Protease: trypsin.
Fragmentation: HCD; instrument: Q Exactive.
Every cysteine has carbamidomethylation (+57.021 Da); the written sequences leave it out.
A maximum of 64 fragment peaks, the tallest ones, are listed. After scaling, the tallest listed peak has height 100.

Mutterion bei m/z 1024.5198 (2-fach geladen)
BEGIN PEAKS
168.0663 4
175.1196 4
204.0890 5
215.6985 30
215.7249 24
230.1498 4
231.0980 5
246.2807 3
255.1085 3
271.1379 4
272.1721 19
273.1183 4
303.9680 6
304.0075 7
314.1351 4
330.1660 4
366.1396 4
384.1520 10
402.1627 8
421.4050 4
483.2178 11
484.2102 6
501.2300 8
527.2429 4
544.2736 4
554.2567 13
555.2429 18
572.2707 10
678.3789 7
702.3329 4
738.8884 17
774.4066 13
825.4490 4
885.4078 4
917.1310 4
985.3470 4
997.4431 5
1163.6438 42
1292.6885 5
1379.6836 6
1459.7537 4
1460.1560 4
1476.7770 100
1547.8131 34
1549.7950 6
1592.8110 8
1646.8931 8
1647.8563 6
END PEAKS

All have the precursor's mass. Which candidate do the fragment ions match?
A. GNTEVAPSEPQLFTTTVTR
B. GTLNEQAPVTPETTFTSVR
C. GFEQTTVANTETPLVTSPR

GNTEVAPSEPQLFTTTVTR, listed as A. The b and y ion matches total 15 for A, 1 for B and 2 for C.

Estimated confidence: secure, 99%
Fragment annotation: y1 = 175.1196, int(TE) = 231.0980, b3-H2O = 255.1085, b3 = 273.1183, int(PSE) = 314.1351, int(TEV) = 330.1660, b4-H2O = 384.1520, b4 = 402.1627, b5-H2O = 483.2178, b5-NH3 = 484.2102, b5 = 501.2300, a6 = 544.2736, b6-H2O = 554.2567, b6-NH3 = 555.2429, b6 = 572.2707, y6 = 678.3789, y13 2+ = 738.8884, y14 2+ = 774.4066, y7 = 825.4490, b9 = 885.4078, y10 = 1163.6438, y11 = 1292.6885, y13-NH3 = 1459.7537, y13 = 1476.7770, y14 = 1547.8131, y15 = 1646.8931